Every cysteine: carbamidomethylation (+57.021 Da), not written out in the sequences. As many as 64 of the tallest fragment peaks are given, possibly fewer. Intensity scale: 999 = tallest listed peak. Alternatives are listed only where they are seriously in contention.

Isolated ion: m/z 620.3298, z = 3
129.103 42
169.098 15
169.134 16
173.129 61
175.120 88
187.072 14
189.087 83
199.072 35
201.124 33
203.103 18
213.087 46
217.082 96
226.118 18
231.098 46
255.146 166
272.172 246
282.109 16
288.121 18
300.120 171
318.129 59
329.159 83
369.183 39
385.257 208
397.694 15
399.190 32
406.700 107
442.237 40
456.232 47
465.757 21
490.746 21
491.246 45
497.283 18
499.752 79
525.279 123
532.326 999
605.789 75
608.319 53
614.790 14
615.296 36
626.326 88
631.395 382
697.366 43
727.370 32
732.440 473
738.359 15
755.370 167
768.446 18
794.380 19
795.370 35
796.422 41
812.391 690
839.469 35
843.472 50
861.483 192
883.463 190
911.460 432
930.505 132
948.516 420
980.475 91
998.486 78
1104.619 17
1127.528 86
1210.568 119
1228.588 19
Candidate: N[Deamidated]GRPVTEGVSETVFLPR
Conf.: 0.99
Runners-up: none close
Elemental formula: C81H131N23O27 | Theoretical neutral mass: 1857.9585 Da | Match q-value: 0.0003
Interpreted peaks:
| m/z | ion |
|---|---|
| 175.120 | y1 |
| 272.172 | y2 |
| 385.257 | y3 |
| 532.326 | y4 |
| 631.395 | y5 |
| 732.440 | y6 |
| 861.483 | y7 |
| 948.516 | y8 |
| 1104.619 | y10 |
| 329.159 | b3 |
| 525.279 | b5 |
| 626.326 | b6 |
| 755.370 | b7 |
| 812.391 | b8 |
| 406.700 | b8^2 |
| 911.460 | b9 |
| 456.232 | b9^2 |
| 998.486 | b10 |
| 499.752 | b10^2 |
| 1127.528 | b11 |
| 1228.588 | b12 |
| 614.790 | b12^2 |
| 255.146 | y2-17 |
| 843.472 | y7-18 |
| 930.505 | y8-18 |
| 465.757 | y8-18^2 |
| 608.319 | b6-18 |
| 369.183 | b7-18^2 |
| 794.380 | b8-18 |
| 795.370 | b8-17 |
| 397.694 | b8-18^2 |
| 980.475 | b10-18 |
| 490.746 | b10-18^2 |
| 1210.568 | b12-18 |
| 605.789 | b12-18^2 |
| 497.283 | a5 |
| 727.370 | a7 |
| 883.463 | a9 |
| 173.129 | internal VT-28 |
| 187.072 | internal EG |
| 189.087 | internal SE-28 |
| 199.072 | internal SE-18 |
| 201.124 | internal VT |
| 203.103 | internal TE-28 |
| 213.087 | internal TE-18 |
| 217.082 | internal SE |
| 231.098 | internal TE |
| 288.121 | internal TEG |
| 300.120 | internal SET-18 |
| 318.129 | internal SET |

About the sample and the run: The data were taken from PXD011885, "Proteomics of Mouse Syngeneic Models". Sample from Mus musculus. Ten commonly used mouse syngeneic tumor models were characterised by proteomics, alongside genomics and transcriptomics, to compare them with human tumors for immuno-oncology model selection. Cells grown in vitro and tumors grown in immunocompetent strain-matched mice were split into membrane-enriched and soluble fractions. These runs are membrane fractions, one per model. Lysis in 100 mM sodium carbonate; 20,000 g pellet as membrane fraction solubilised in RIPA; FASP digestion with trypsin/LysC; nano-LC C18 EASY-Spray column on Q Exactive, label-free (LFQ). Sample conditions: strain: A20; tumor type: B cell lymphoma; extract: membrane-enriched fraction. Proteins were proteolysed with trypsin. The fragmentation method was HCD, and the measurements were made on Q Exactive.